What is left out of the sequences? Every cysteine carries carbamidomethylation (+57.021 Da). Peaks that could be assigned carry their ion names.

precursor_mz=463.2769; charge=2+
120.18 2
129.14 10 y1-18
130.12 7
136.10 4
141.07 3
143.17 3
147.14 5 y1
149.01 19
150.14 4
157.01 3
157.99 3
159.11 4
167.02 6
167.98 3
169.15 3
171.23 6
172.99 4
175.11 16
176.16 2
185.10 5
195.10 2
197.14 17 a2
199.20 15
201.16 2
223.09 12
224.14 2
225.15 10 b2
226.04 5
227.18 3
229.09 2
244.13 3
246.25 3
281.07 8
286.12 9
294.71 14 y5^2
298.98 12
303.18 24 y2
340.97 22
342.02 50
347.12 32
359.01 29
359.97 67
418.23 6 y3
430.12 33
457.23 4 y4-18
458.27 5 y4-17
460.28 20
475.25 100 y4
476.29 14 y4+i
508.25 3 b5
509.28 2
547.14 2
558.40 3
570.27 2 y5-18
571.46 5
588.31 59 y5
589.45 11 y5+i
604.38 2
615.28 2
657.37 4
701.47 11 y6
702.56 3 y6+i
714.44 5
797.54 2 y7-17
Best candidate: [Gln->pyro-Glu]-QLIIGDRK [99%]
Calculated monoisotopic mass: 924.5393 Da; Precursor mass error: -0.0 ppm; Taxon: Mycolicibacterium smegmatis; Measured neutral mass: 924.539 Da; Order not fixed by the main ion series: Q1-L2

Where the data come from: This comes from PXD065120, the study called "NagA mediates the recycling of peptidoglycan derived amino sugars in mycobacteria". The sample analysed here came from Mycolicibacterium smegmatis. Conditions of this sample: material: whole cells; medium: Middlebrook 7H9; time: mid-exponential phase (OD600 0.8); genotype: nagA deletion mutant. Digest: trypsin. MS used: Orbitrap Fusion. Fragment tolerance: 0.5 m/z.